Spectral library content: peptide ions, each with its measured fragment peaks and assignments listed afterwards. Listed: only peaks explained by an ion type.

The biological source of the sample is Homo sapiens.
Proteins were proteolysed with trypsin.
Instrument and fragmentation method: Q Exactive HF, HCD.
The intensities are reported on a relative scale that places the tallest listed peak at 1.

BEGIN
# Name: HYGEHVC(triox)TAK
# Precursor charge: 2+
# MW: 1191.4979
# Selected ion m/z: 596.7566
#mass/charge,height,Annotation
84.081,0.619,K-NH3 immonium
110.072,0.968,H immonium
129.102,1.000,y1-H2O
130.087,0.289,y1-NH3
136.076,0.445,Y immonium
147.113,0.927,y1
218.150,0.545,y2
273.135,0.302,a2
301.130,0.349,b2
319.198,0.342,y3
470.193,0.377,y4
723.322,0.454,b6
END
Confidence in the match: 0.90

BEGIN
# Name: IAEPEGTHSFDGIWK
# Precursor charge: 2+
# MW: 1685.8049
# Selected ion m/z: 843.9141
#mass/charge,height,Annotation
120.081,1.000,F immonium
129.103,0.820,y1-H2O
130.087,0.301,y1-NH3
147.113,0.457,y1
157.133,0.248,a2
159.076,0.203,internal-GT
159.092,0.378,W immonium
185.128,0.470,b2
199.108,0.202,internal-EP-CO
227.102,0.191,internal-EP
333.194,0.279,y2
503.304,0.208,y4
687.329,0.881,y12++
742.845,0.303,y13-H2O++
834.429,0.193,y7-H2O
834.919,0.294,prec-H2O++
989.483,0.250,y8
1147.556,0.195,y10
1373.656,0.425,y12
END
Confidence in the match: 0.99

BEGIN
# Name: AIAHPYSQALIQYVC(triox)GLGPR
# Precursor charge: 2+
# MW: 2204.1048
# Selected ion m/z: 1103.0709
#mass/charge,height,Annotation
175.119,0.077,y1
272.172,0.400,y2
329.194,1.000,y3
365.231,0.053,a4
393.225,0.090,b4
442.278,0.145,y4
499.300,0.512,y5
650.292,0.072,y6
653.344,0.033,b6
740.374,0.025,b7
749.359,0.029,y7
868.434,0.076,b8
911.471,0.023,a9
912.425,0.036,y8
939.469,0.112,b9
1024.556,0.035,a10
1052.553,0.198,b10
1153.573,0.024,y10
1165.638,0.201,b11
1293.694,0.111,b12
1456.766,0.091,b13
1555.830,0.152,b14
END
Confidence in the match: 0.90